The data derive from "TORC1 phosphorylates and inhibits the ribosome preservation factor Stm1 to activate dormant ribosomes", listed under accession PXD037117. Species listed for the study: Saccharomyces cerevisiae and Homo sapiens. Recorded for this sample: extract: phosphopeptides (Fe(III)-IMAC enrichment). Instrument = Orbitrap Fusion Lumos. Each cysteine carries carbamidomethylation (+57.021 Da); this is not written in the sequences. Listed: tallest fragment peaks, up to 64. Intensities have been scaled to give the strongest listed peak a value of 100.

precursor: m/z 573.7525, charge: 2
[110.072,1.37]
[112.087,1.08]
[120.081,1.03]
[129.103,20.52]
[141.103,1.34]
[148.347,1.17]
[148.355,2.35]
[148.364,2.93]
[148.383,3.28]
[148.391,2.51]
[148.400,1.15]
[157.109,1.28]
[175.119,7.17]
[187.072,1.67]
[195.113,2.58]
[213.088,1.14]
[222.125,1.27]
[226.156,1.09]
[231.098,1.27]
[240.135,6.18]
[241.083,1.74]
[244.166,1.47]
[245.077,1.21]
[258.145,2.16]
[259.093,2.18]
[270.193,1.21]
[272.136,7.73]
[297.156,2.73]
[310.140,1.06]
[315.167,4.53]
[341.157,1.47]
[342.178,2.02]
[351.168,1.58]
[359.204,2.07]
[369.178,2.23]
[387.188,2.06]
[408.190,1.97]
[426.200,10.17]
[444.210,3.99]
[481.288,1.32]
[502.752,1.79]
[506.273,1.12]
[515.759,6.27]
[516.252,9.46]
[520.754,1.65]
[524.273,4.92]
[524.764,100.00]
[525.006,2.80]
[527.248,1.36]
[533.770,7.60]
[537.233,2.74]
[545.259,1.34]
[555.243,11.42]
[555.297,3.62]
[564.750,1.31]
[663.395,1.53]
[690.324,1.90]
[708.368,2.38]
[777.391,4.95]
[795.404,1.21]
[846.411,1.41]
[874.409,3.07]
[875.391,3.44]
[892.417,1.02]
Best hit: RETKM[Oxidation]T[Phospho]ER
Match confidence: 70%
Also possible: RET[Phospho]KM[Oxidation]TER [30%]
These differ only in where the modification sits.
Annotated peaks under the best match:
[110.072,1.37] "unknown"
[112.087,1.08] "Imm-R-NH3"
[120.081,1.03] "unknown"
[129.103,20.52] "unknown"
[141.103,1.34] "unknown"
[148.347,1.17] "unknown"
[148.355,2.35] "unknown"
[148.364,2.93] "unknown"
[148.383,3.28] "unknown"
[148.391,2.51] "unknown"
[148.400,1.15] "unknown"
[157.109,1.28] "y1-H2O"
[175.119,7.17] "y1"
[187.072,1.67] "unknown"
[195.113,2.58] "unknown"
[213.088,1.14] "int. ET-H2O"
[222.125,1.27] "unknown"
[226.156,1.09] "unknown"
[231.098,1.27] "int. ET"
[240.135,6.18] "unknown"
[241.083,1.74] "unknown"
[244.166,1.47] "unknown"
[245.077,1.21] "unknown"
[258.145,2.16] "b4++"
[259.093,2.18] "unknown"
[270.193,1.21] "unknown"
[272.136,7.73] "unknown"
[297.156,2.73] "unknown"
[310.140,1.06] "unknown"
[315.167,4.53] "unknown"
[341.157,1.47] "unknown"
[342.178,2.02] "unknown"
[351.168,1.58] "unknown"
[359.204,2.07] "a3"
[369.178,2.23] "b3-H2O"
[387.188,2.06] "b3"
[408.190,1.97] "unknown"
[426.200,10.17] "unknown"
[444.210,3.99] "unknown"
[481.288,1.32] "unknown"
[502.752,1.79] "unknown"
[506.273,1.12] "unknown"
[515.759,6.27] "unknown"
[516.252,9.46] "unknown"
[520.754,1.65] "unknown"
[524.273,4.92] "unknown"
[524.764,100.00] "prec-H3PO4++"
[525.006,2.80] "unknown"
[527.248,1.36] "unknown"
[533.770,7.60] "unknown"
[537.233,2.74] "unknown"
[545.259,1.34] "unknown"
[555.243,11.42] "unknown"
[555.297,3.62] "unknown"
[564.750,1.31] "prec-H2O++"
[663.395,1.53] "unknown"
[690.324,1.90] "unknown"
[708.368,2.38] "unknown"
[777.391,4.95] "unknown"
[795.404,1.21] "unknown"
[846.411,1.41] "unknown"
[874.409,3.07] "b7-H3PO4"
[875.391,3.44] "unknown"
[892.417,1.02] "y7-H3PO4"